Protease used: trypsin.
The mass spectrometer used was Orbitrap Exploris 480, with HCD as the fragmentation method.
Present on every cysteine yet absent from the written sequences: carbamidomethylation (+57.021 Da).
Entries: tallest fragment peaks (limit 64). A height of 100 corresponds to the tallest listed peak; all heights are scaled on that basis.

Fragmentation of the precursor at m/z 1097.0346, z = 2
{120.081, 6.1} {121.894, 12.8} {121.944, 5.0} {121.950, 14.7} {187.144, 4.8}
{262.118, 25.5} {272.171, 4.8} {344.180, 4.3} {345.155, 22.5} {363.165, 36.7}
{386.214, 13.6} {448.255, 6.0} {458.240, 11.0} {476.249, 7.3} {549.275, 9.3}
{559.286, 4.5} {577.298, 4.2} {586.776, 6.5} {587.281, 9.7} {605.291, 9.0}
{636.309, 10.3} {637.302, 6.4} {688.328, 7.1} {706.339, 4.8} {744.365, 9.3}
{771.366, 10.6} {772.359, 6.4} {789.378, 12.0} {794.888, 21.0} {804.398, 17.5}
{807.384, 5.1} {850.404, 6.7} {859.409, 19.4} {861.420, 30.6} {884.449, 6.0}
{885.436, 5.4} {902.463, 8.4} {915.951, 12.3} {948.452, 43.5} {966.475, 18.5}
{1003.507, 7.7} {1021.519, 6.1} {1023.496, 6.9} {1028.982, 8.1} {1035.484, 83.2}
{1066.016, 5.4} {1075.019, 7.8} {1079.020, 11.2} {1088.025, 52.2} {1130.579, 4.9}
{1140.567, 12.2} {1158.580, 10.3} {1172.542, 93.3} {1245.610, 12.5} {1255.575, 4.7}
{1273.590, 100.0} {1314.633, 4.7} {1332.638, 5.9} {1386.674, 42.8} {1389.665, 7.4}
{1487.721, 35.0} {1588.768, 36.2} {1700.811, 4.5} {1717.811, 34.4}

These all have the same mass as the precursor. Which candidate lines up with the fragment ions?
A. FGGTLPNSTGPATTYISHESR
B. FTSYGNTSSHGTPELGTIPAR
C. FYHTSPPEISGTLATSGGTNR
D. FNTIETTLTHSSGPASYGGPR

D, sequence FNTIETTLTHSSGPASYGGPR. Matched b and y ions: 8 for A, 1 for B, 1 for C and 33 for D.

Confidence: very strong
Assignments: imm. F = 120.081; b2 = 262.118; y2 = 272.171; int TIE = 344.180; b3-H2O = 345.155; b3 = 363.165; y4 = 386.214; a4 = 448.255; b4-H2O = 458.240; b4 = 476.249; y5 = 549.275; a5 = 577.298; y12++ = 586.776; b5-H2O = 587.281; b5 = 605.291; y6 = 636.309; y13++ = 637.302; b6-H2O = 688.328; b6 = 706.339; y15++ = 744.365; b7-H2O = 789.378; y16++ = 794.888; y8 = 804.398; b7 = 807.384; y17-H2O++ = 850.404; y17++ = 859.409; y9 = 861.420; b8-H2O = 902.463; y18++ = 915.951; y10 = 948.452; y19++ = 966.475; b9-H2O = 1003.507; b9 = 1021.519; y20++ = 1023.496; y11 = 1035.484; p-H2O++ = 1088.025; a10 = 1130.579; b10-H2O = 1140.567; b10 = 1158.580; y12 = 1172.542; b11 = 1245.610; y13-H2O = 1255.575; y13 = 1273.590; b12-H2O = 1314.633; b12 = 1332.638; y14 = 1386.674; b13 = 1389.665; y15 = 1487.721; y16 = 1588.768; y17 = 1717.811